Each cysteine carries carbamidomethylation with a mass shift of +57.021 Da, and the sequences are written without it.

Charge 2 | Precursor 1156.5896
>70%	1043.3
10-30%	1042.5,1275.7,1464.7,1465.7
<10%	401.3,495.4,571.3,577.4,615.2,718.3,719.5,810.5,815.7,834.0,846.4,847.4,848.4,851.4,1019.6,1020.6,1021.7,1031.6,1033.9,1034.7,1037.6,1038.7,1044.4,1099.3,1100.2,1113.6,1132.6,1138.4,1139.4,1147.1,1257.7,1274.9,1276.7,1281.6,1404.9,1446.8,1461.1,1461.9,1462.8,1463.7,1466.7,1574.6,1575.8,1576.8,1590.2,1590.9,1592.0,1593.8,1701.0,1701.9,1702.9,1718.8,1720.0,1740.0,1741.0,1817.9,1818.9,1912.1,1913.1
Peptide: NLPGLVQEGEPFSEEATLFTK(+6) (very strong, 99%)
Modified residues: a heavy SILAC label on K21; Precursor error: -1.4 ppm; Matched intensity: 57%; Bond coverage: 8 of 20; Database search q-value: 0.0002; Protein: Staphylococcal nuclease domain-containing protein 1 (Snd1, Q78PY7); Location: 566-586; Protein's organism: Mus musculus; Observed mass: 2311.165 Da
Ion assignments:
m/z 495.4: b5
m/z 1019.6: b10-18
m/z 1020.6: b10-17
m/z 1021.7: b10-17+i
m/z 1031.6: y9
m/z 1037.6: b10
m/z 1038.7: b10+i
m/z 1043.3: y19^2
m/z 1275.7: y11
m/z 1276.7: y11+i
m/z 1461.9: y13
m/z 1462.8: y13+i
m/z 1590.9: y14
m/z 1592.0: y14+i
m/z 1701.0: y15-18
m/z 1701.9: y15-17
m/z 1702.9: y15-17+i
m/z 1718.8: y15
m/z 1720.0: y15+i
m/z 1817.9: y16
m/z 1818.9: y16+i
m/z 1912.1: b18

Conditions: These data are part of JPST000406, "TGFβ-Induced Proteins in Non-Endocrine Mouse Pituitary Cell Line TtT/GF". Species of origin: Mus musculus. Sample conditions: strain: TtT/GF; material: cultured cells; silac mix: vehicle (light) and SB431542 TGFβ receptor I inhibitor (heavy); fraction: fraction 3. The digesting enzyme was trypsin. Measured on LTQ Orbitrap. Fragment masses are of low resolution, good to about 0.5 m/z.